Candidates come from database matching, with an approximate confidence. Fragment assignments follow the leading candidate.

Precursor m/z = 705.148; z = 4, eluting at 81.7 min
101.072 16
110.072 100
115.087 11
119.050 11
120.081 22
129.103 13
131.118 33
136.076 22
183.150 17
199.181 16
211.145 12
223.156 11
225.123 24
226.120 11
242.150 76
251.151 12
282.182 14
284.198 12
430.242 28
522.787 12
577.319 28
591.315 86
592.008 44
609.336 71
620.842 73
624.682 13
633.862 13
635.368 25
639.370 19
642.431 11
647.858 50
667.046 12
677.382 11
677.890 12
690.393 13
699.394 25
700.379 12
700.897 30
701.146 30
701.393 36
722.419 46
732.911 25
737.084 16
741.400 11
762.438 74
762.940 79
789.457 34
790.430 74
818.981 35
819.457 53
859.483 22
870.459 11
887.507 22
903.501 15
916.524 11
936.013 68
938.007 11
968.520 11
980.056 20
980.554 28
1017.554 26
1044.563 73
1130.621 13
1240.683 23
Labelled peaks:
y(5): 609.336
y(6): 722.419
y(7): 859.483
y(7)^2: 430.242
y(11): 1240.683
y(11)^2: 620.842
y(12)^2: 677.382
y(14)^2: 762.438
y(15)^2: 818.981
y(18)^3: 667.046
b(5): 635.368
b(7): 819.457
b(9): 1044.563
b(9)^2: 522.787
b(10)^2: 591.315
b(11)^2: 647.858
b(13)^2: 732.911
b(14)^2: 789.457
b(16)^2: 887.507
b(16)^3: 592.008
b(18)^2: 980.056
b(19)^3: 699.394
b(20)^3: 737.084
precursor-NH3^4: 700.897
int(LP-CO): 183.150
int(LP): 211.145
int(HI-CO): 223.156
int(PQ): 226.120
int(HI): 251.151
int(ALP): 282.182
int(ILG): 284.198
immonium Q: 101.072
immonium H: 110.072
immonium F: 120.081
immonium Y: 136.076
y(12)^2+i: 677.890
precursor-NH3^4+i: 701.146
precursor-NH3^4+2i: 701.393
y(14)^2+i: 762.940
b(18)^2+i: 980.554
Peptide matches:
1. FRFALPSPQHILGLPVGQHIYLSAR	fairly confident
PTMs: none
Share of listed intensity explained: 71%
Source protein: NADH-cytochrome b5 reductase 3 (CYB5R3, P00387)
Position in protein: 60-84
Species: Homo sapiens
Precursor neutral mass: 2816.563 Da
Residues whose order the peaks leave open: F1-L5, P6-S7, P8-Q9, L12-G13, P15-V16, G17-Q18, Y21-R25

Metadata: Sample organism: Homo sapiens. Sample details: extract: K-GG peptide immunoprecipitation; treatment: none. The sample was digested using trypsin. Ion dissociation was performed by HCD.